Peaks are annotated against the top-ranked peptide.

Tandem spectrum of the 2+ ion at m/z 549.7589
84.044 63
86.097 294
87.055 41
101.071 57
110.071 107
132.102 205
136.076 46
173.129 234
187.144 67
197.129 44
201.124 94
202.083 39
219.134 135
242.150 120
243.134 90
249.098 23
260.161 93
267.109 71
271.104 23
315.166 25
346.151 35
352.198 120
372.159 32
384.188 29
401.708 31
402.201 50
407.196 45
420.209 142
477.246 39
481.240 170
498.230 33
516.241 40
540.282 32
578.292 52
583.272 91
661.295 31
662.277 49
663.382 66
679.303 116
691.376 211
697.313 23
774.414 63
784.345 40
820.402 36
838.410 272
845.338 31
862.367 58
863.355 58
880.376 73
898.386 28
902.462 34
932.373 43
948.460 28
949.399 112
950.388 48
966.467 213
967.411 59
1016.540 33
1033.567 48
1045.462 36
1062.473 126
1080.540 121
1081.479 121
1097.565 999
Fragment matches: {"y1 +L": 132.10, "y2 +S": 219.13, "y5 +GGS": 420.21, "y6 +Y": 583.27, "y7 +N": 697.31, "y8 +S": 784.35, "y9 +N": 898.39, "b2 +SL": 201.12, "b3 +N": 315.17, "b4 +S": 402.20, "b5 +N": 516.24, "b6 +Y": 679.30, "b9 +GGS": 880.38, "b10 +S": 967.41, "b4-H2O": 384.19, "b5-H2O": 498.23, "b6-H2O": 661.30, "b6-NH3": 662.28, "b9-H2O": 862.37, "b9-NH3": 863.36, "b10-H2O": 949.40, "b10-NH3": 950.39, "a2": 173.13, "internal-GGS": 202.08, "imm L/I": 86.10, "imm N": 87.06, "imm Y": 136.08}
Hits: {"SLNSNYGGSSL": "99%"}
PTMs: none
Precursor error: +3.9 ppm
Matched intensity: 37%
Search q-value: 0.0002
Source protein: Transcription factor 12 (TCF12, Q99081)
Location: 446-456
Probably co-isolated: TLHEPIM[+15.9949]QL, 2+, precursor 549.29. Ions: y2 260.16, b3 352.20, y3 407.20, b4 481.24, b5 578.29, b6 691.38, b7 838.41, b8 966.47

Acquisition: The sample was prepared from Homo sapiens. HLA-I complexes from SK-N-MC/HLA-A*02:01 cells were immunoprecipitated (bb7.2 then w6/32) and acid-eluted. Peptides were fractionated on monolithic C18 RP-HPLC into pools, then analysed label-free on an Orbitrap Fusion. Conditions of this sample: run type: fraction series; strain: SK-N-MC expressing HLA-A*02:01; material: cells; health: Ewing sarcoma; treatment: untreated; extract: HLA class I peptides (bb7.2 immunoprecipitation); fraction: 4. Measurement was carried out with no protease digestion. Measurements were performed with Orbitrap Fusion as the instrument.